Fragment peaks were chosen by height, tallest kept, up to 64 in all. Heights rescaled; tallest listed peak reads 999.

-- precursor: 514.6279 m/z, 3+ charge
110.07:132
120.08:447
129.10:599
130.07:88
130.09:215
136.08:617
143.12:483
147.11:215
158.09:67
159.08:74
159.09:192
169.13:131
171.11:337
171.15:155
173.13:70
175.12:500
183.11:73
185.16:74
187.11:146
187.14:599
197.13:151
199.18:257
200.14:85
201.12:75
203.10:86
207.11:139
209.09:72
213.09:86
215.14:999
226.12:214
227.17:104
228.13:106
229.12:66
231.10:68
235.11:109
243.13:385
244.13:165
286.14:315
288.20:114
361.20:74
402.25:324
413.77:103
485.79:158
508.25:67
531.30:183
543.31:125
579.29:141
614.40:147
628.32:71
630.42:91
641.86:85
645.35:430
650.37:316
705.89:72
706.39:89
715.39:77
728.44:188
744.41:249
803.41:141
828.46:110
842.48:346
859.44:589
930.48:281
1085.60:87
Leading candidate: LETLDKNNVLNIR
Match probability: 99%
PTMs: none
Chemical formula: C66H116N20O22
Calculated monoisotopic mass: 1540.8573 Da
Matched intensity: 30%
Bond coverage: 9 of 12
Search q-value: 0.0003
Measured neutral mass: 1540.862 Da
Annotation:
110.07:132 <n/a>
120.08:447 <n/a>
129.10:599 <n/a>
130.07:88 <n/a>
130.09:215 <n/a>
136.08:617 <n/a>
143.12:483 <n/a>
147.11:215 <n/a>
158.09:67 <y1-17>
159.08:74 <n/a>
159.09:192 <n/a>
169.13:131 <n/a>
171.11:337 <n/a>
171.15:155 <n/a>
173.13:70 <n/a>
175.12:500 <y1>
183.11:73 <n/a>
185.16:74 <n/a>
187.11:146 <n/a>
187.14:599 <n/a>
197.13:151 <n/a>
199.18:257 <n/a>
200.14:85 <n/a>
201.12:75 <n/a>
203.10:86 <n/a>
207.11:139 <n/a>
209.09:72 <n/a>
213.09:86 <n/a>
215.14:999 <a2>
226.12:214 <n/a>
227.17:104 <n/a>
228.13:106 <n/a>
229.12:66 <n/a>
231.10:68 <n/a>
235.11:109 <n/a>
243.13:385 <b2>
244.13:165 <n/a>
286.14:315 <n/a>
288.20:114 <y2>
361.20:74 <n/a>
402.25:324 <y3>
413.77:103 <n/a>
485.79:158 <y8(2+)>
508.25:67 <n/a>
531.30:183 <n/a>
543.31:125 <y9(2+)>
579.29:141 <n/a>
614.40:147 <y5>
628.32:71 <n/a>
630.42:91 <n/a>
641.86:85 <y11-17(2+)>
645.35:430 <n/a>
650.37:316 <y11(2+)>
705.89:72 <y12-18(2+)>
706.39:89 <y12-17(2+)>
715.39:77 <n/a>
728.44:188 <y6>
744.41:249 <n/a>
803.41:141 <n/a>
828.46:110 <n/a>
842.48:346 <y7>
859.44:589 <n/a>
930.48:281 <n/a>
1085.60:87 <y9>

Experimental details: The proteins underwent trypsin digestion. Spectra were acquired by HCD fragmentation; the instrument was Q Exactive.